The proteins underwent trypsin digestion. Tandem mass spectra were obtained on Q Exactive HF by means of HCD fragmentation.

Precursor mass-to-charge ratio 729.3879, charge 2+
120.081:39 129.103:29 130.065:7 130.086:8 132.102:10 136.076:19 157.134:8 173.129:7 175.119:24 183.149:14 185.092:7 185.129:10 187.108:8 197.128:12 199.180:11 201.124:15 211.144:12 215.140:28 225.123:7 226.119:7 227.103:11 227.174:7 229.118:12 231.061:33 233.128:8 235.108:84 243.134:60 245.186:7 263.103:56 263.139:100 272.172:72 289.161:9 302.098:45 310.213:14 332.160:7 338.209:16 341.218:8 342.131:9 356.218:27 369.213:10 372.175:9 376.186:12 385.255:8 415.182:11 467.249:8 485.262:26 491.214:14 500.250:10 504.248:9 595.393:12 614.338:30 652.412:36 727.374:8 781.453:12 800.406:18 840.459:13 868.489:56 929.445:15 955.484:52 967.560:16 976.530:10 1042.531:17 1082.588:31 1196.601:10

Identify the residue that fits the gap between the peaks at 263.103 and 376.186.
The gap comes to 113.083. The residue that fits is leucine or isoleucine (L/I), residue mass 113.084.

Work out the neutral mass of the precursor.
Computed: 1456.761 Da. Method: (m/z − 1.00728) × 2.

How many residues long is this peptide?
13 amino acid residues.

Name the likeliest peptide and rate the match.
DFIDVSEGPLIPR, very strong

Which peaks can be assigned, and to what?
y1 at 175.119, y2 at 272.172, y3 at 385.255, y5 at 595.393, y6 at 652.412, y7 at 781.453, y8 at 868.489, y9 at 967.560, y10 at 1082.588, b2 at 263.103, b3 at 376.186, b4 at 491.214, a2 at 235.108, imm. F at 120.081

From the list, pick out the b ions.
b2, b3 and b4.

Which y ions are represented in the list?
y1, y2, y3, y5, y6, y7, y8, y9 and y10.

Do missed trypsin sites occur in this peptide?
None.

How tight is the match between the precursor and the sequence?
+3.5 ppm, based on a calculated m/z of 729.3854.